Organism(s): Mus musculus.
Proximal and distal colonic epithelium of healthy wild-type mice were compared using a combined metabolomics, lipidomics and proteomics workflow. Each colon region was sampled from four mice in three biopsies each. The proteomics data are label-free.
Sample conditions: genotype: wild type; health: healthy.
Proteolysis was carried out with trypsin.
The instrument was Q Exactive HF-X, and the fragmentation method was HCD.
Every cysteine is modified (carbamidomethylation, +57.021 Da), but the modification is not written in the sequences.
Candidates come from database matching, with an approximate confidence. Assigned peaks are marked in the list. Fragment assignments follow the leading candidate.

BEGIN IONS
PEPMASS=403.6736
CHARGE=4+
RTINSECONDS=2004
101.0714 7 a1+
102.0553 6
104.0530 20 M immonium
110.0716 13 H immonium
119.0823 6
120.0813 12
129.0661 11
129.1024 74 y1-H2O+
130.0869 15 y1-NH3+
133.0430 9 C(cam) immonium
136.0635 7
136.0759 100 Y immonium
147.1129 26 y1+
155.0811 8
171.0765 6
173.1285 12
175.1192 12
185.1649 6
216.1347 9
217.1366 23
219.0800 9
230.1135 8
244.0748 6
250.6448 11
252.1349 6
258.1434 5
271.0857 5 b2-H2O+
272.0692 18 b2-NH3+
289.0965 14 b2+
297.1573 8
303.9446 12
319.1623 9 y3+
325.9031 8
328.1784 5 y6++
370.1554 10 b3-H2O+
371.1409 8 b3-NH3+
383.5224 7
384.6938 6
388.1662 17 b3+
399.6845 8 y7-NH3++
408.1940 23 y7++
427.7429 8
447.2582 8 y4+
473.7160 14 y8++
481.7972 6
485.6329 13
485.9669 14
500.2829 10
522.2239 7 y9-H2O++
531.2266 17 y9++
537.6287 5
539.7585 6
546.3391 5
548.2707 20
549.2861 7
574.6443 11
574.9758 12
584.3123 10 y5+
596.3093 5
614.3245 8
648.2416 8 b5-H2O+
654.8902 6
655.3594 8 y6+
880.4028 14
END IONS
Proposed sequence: QCVYDMCAHKGDK (confidence 99%)
Mods: only the fixed ones
Mass error: +0.8 ppm
Share of listed intensity explained: 56%
Cleavages seen: 10 of 12
Taxon: Mus musculus